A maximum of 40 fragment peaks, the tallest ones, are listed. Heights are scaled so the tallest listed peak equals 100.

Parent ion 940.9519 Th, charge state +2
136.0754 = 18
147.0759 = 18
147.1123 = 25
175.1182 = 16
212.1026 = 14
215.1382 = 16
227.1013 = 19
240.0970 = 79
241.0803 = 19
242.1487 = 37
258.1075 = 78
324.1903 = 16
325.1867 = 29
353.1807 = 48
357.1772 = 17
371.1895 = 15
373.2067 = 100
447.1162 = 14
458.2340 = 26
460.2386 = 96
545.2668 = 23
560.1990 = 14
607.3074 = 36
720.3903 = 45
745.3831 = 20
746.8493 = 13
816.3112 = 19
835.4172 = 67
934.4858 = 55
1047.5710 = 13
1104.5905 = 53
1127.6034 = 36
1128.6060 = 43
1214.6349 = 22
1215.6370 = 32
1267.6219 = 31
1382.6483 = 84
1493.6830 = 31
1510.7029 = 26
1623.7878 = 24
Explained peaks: 147.1123 y1+, 373.2067 y3+, 460.2386 y4+, 607.3074 y5+, 720.3903 y6+, 835.4172 y7+, 934.4858 y8+, 1047.5710 y9+, 1104.5905 y10+, 1267.6219 y11+, 1382.6483 y12+, 1510.7029 y13+, 1623.7878 y14+, 258.1075 b2+, 371.1895 b3+, 1493.6830 y13-NH3+, 746.8493 y13-H2O++, 240.0970 b2-H2O+, 241.0803 b2-NH3+, 353.1807 b3-H2O+, 816.3112 b7-H2O+, 227.1013 int. PE, 242.1487 int. QL, 357.1772 int. LQD
Suggested sequence: EQLQDM[+31.9898]GLVDLFSPEK (90%)
Calculated mass: 1879.8873 Da; Matched intensity: 74%; Bond coverage: 13 of 15; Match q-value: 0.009; Source protein: Antithrombin-III (SERPINC1, P01008); Location: 365-380; Organism: Homo sapiens; Measured neutral mass: 1879.889 Da; Order not shown by the fragments: E1-Q2, P14-E15

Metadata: The biological source of the sample is Homo sapiens. Recorded for this sample: material: dental calculus (archaeological). Peptides were produced with trypsin as the protease. Measured on Q Exactive Plus (HCD).